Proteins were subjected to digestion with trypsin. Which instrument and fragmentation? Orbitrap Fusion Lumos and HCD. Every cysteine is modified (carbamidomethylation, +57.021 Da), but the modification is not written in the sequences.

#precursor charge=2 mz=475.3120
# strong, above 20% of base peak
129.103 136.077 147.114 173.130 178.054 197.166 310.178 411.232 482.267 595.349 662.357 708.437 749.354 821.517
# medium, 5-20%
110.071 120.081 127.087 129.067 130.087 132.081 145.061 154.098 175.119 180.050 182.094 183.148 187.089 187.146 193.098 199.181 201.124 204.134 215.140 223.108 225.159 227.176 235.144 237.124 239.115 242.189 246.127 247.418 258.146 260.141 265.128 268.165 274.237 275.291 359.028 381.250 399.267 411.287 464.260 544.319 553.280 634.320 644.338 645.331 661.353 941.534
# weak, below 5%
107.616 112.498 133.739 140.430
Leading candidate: KIIIATYK
Confidence: almost certain
Molecular formula: C46H80N10O11
Precursor mass error: +9.1 ppm
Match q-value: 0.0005
Observed mass: 948.609 Da
Order not fixed by the main ion series: none
Assigned peaks: [(129.103, "y1-H2O"), (130.087, "y1-NH3"), (136.077, "Y immonium"), (147.114, "y1"), (225.159, "b2-NH3"), (242.189, "b2"), (310.178, "y2"), (399.267, "internal-IIAT"), (411.232, "y3"), (464.260, "y4-H2O"), (482.267, "y4"), (595.349, "y5"), (708.437, "y6"), (821.517, "y7")]